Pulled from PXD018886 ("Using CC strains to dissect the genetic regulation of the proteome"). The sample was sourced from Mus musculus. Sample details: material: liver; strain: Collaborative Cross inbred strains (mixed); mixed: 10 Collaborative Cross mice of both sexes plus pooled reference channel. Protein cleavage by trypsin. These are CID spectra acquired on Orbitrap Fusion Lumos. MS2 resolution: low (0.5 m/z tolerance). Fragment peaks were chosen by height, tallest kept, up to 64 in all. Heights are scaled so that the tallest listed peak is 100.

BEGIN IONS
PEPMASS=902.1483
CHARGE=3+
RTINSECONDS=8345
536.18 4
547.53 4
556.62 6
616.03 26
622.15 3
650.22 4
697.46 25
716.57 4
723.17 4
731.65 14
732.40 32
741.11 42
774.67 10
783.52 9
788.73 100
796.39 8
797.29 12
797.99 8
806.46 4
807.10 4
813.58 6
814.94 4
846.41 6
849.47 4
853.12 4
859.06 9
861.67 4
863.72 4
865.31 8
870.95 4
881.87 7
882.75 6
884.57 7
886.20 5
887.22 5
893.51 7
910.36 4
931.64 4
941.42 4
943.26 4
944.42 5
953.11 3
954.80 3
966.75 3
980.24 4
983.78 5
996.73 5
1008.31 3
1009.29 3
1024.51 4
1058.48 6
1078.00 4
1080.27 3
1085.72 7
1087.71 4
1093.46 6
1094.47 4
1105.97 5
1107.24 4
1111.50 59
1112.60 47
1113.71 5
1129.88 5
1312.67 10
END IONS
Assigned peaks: y2 +C(cam)K(tmt) (536.18), y4 +FL (796.39), y7 +PAF (1111.50), y11²⁺ (806.46), y12²⁺ +E (870.95), y13²⁺ +F (944.42), b8²⁺ (616.03), b9²⁺ +Y (697.46), b10²⁺ +S (741.11), b10-H2O²⁺ (731.65), b11²⁺ or y11-H2O²⁺ (797.29), y7 13C (1112.60)
Best candidate: (tmt)-LTELMFEHYSIPAFFLC(cam)K(tmt)
Chance of being right: 99%
PTMs: a TMT 6/10/11-plex tag on the N-terminus, carbamidomethylation on C17 and a TMT 6/10/11-plex tag on K18; Formula: C123[13C]8H196N24[15N]2O31S2; Precursor mass error: +0.8 ppm; Matched intensity: 39%; Backbone bonds with an ion: 9 of 17; Protein match: Actin-like protein 6A (Actl6a, Q9Z2N8); Species: Mus musculus; Precursor neutral mass: 2703.423 Da; Stretches of unproven order: L1-M5, P12-F14, F15-L16, C17-K18